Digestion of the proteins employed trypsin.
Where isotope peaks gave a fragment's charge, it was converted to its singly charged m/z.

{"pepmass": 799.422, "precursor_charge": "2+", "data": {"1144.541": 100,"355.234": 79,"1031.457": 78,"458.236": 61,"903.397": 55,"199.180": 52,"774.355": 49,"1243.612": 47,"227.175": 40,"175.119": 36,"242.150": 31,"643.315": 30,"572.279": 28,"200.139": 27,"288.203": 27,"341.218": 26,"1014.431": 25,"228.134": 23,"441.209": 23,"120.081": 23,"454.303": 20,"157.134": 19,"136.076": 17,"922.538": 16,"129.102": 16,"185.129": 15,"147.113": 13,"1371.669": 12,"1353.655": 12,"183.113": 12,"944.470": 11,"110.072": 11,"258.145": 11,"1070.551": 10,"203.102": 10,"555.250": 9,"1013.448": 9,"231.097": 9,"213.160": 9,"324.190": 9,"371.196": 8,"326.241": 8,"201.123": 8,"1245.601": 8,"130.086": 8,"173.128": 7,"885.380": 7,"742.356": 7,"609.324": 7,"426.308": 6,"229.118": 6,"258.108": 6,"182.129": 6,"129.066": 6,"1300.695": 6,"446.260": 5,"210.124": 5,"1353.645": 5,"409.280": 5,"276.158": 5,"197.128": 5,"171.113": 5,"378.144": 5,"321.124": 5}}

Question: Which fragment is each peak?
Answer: y1 = 175.119; a2 = 199.180; int. QV-CO = 200.139; int. VL = 213.160; b2 = 227.175; int. QV = 228.134; int. LQ = 242.150; int. QE = 258.108; int. LQV = 341.218; b3 = 355.234; a4 = 426.308; y4-NH3 = 441.209; b4 = 454.303; y4 = 458.236; y5-NH3 = 555.250; y5 = 572.279; y6 = 643.315; y7 = 774.355; y8-H2O = 885.380; y8 = 903.397; y9-H2O = 1013.448; y9-NH3 = 1014.431; y9 = 1031.457; y10 = 1144.541; y11 = 1243.612; y12-H2O = 1353.655; y12 = 1371.669

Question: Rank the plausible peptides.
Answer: {"LLQVLQEMANPGER": 0.99}

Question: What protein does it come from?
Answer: Ubiquitin carboxyl-terminal hydrolase (LOC118271677, A0A9R0DNA6, Spodoptera frugiperda), residues 222 to 235; the same sequence is also encoded elsewhere (other genes: 2).

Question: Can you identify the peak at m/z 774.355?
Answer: It is y7 at m/z 774.355: the last 7 residues (MANPGER), charge 1+.

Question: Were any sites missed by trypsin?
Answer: None present.

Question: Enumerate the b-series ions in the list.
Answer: b2, b3 and b4.